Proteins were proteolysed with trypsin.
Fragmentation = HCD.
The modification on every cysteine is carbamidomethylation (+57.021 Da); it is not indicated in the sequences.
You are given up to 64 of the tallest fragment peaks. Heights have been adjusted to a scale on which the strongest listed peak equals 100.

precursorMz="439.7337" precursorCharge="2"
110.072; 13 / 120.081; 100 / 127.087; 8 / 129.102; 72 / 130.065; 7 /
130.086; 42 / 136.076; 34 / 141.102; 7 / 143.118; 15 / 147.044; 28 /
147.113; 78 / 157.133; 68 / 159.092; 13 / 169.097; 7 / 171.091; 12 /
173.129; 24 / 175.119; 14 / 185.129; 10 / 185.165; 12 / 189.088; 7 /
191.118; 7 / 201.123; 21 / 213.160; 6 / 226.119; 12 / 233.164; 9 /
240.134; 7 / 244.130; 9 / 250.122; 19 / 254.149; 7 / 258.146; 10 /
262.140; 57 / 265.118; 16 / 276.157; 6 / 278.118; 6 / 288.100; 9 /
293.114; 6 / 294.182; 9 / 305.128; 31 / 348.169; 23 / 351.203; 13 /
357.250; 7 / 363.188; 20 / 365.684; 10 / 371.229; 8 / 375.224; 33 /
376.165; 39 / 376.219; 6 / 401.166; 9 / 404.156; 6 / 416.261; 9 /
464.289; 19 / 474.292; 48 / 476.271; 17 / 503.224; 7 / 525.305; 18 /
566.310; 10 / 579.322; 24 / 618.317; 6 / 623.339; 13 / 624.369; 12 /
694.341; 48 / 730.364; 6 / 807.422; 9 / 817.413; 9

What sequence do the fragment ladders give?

The 2+ precursor at m/z 439.7337 corresponds to a neutral mass of 877.453 Da.

Take water plus a proton (19.018) as the start and read the y series from the C-terminus:
y1 147.113: +128.095 = K
y2 294.182: +147.069 = F
y3 351.203: +57.021 = G
y4 464.289: +113.086 = L/I
y5 579.322: +115.033 = D
y6 694.341: +115.019 = D
y7 807.422: +113.081 = L/I
What is left from the last y ion to MH+: 71.04 = A

Spectrum assigned to ALDDLGFK (calc. 877.455 Da). Telling L from I takes more than these masses.

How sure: 99%
Peak assignments: 147.11 y1, 294.18 y2, 351.20 y3, 464.29 y4, 579.32 y5, 694.34 y6, 807.42 y7, 185.13 b2, 129.10 y1-H2O, 130.09 y1-NH3, 157.13 a2, 401.17 internal-DDLG, 120.08 immonium F